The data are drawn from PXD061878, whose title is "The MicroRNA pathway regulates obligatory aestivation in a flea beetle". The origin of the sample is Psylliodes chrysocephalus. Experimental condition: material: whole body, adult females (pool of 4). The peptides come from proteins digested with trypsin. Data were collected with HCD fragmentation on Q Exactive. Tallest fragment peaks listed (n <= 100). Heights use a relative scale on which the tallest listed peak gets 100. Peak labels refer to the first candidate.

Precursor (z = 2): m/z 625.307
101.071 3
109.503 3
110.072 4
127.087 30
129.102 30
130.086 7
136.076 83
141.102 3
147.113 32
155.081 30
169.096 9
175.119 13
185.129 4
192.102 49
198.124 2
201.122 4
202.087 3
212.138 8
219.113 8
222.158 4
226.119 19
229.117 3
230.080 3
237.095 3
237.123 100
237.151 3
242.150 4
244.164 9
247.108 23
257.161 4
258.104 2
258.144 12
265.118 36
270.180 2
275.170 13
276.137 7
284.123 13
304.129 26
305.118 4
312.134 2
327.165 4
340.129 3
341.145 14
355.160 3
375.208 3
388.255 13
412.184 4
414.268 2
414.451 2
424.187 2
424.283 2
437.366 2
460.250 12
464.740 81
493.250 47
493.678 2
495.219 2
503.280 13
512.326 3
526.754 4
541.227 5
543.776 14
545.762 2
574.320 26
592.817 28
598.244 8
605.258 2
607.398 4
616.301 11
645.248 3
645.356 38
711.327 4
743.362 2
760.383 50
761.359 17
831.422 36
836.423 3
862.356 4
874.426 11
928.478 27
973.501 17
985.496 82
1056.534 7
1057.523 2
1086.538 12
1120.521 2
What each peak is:
147.113  y1
275.170  y2
388.255  y3
503.280  y4
574.320  y5
645.356  y6
760.383  y7
831.422  y8
928.478  y9
464.740  y9(2+)
985.496  y10
493.250  y10(2+)
1086.538  y11
543.776  y11(2+)
265.118  b2
605.258  b6
862.356  b9
129.102  y1-H2O
130.086  y1-NH3
257.161  y2-H2O
258.144  y2-NH3
743.362  y7-NH3
247.108  b2-H2O
304.129  b3-H2O
237.123  a2
616.301  precursor-H2O(2+)
127.087  internal-GP-CO
141.102  internal-PA-CO
155.081  internal-GP
169.096  internal-PA
201.122  internal-DI-CO
226.119  internal-GPA
229.117  internal-DI
242.150  internal-IQ
284.123  internal-PAD
327.165  internal-TGPA
341.145  internal-GPAD
355.160  internal-PADA
541.227  internal-PADAAD
101.071  immonium Q
136.076  immonium Y
Interpretation: YTGPADAADIQK
P(correct): 0.99
Intensity explained: 77%; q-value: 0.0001; Protein's organism: Psylliodes chrysocephalus